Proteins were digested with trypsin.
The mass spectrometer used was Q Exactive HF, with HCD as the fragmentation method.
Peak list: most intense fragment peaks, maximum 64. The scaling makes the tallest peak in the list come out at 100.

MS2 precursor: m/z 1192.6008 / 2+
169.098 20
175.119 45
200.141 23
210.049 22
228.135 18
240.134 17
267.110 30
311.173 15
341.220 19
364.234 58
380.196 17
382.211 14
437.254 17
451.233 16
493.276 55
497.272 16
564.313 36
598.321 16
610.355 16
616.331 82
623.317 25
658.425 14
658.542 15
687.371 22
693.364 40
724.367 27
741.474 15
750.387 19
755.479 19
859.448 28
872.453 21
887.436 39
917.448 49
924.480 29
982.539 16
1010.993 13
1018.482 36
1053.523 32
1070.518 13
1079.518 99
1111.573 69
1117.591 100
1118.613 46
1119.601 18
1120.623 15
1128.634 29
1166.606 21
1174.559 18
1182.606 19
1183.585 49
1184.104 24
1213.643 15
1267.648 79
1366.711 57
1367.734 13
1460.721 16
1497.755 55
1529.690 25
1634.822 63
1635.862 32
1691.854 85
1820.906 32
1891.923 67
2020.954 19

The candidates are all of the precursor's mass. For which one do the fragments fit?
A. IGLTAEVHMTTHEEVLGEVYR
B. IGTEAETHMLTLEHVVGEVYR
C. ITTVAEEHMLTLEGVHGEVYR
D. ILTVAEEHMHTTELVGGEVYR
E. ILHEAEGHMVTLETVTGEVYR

Choice E (ILHEAEGHMVTLETVTGEVYR). Count of matched b and y ions: 4 for A, 3 for B, 4 for C, 4 for D and 25 for E.

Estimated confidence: very high, 99%
Fragment annotation: 175.119 -> y1, 437.254 -> y3, 623.317 -> y5, 724.367 -> y6, 924.480 -> y8, 1053.523 -> y9, 1166.606 -> y10, 1267.648 -> y11, 1366.711 -> y12, 1497.755 -> y13, 1634.822 -> y14, 1691.854 -> y15, 1820.906 -> y16, 1891.923 -> y17, 2020.954 -> y18, 1010.993 -> y18^2+, 1079.518 -> y19^2+, 364.234 -> b3, 493.276 -> b4, 564.313 -> b5, 693.364 -> b6, 750.387 -> b7, 887.436 -> b8, 1018.482 -> b9, 1460.721 -> b13, 1070.518 -> y19-18^2+, 872.453 -> b16-18^2+, 859.448 -> a8, 1183.585 -> precursor-18^2+, 1184.104 -> precursor-17^2+, 267.110 -> int. HE, 380.196 -> int. LHE, 451.233 -> int. LHEA